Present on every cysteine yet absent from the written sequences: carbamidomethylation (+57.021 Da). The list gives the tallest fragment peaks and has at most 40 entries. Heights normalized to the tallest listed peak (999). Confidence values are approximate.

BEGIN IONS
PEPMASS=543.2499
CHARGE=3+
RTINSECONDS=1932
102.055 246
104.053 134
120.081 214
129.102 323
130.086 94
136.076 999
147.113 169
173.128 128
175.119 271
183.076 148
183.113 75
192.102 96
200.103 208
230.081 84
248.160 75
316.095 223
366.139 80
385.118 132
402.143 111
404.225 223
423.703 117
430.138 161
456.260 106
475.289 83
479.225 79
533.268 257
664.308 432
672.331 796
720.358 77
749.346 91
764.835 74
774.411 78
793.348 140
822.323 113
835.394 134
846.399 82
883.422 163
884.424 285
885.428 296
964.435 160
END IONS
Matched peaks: 175.119 [y1 +R], 404.225 [y3 +TQ], 533.268 [y4 +E], 664.308 [y5 +M], 793.348 [y6 +E], 456.260 [b4], 672.331 [b6 +TD], 835.394 [b7 +Y], 964.435 [b8 +E], 120.081 [b2-NH3++], 102.055 [immonium E], 104.053 [immonium M], 136.076 [immonium Y]
Rank 1: RVAETDYEMETQR (99%)
PTMs: none | Molecular formula: C66H106N20O26S | Calculated mass: 1626.7308 Da | Mass error: -1.8 ppm | Share of listed intensity explained: 53%

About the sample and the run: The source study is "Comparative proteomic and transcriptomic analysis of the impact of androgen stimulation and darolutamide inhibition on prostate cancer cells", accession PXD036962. The sample under study is from Homo sapiens. Sample conditions: strain: VCaP; material: prostate cancer cell line. enzyme=trypsin. MS instrument: Q Exactive Plus | fragmentation: HCD.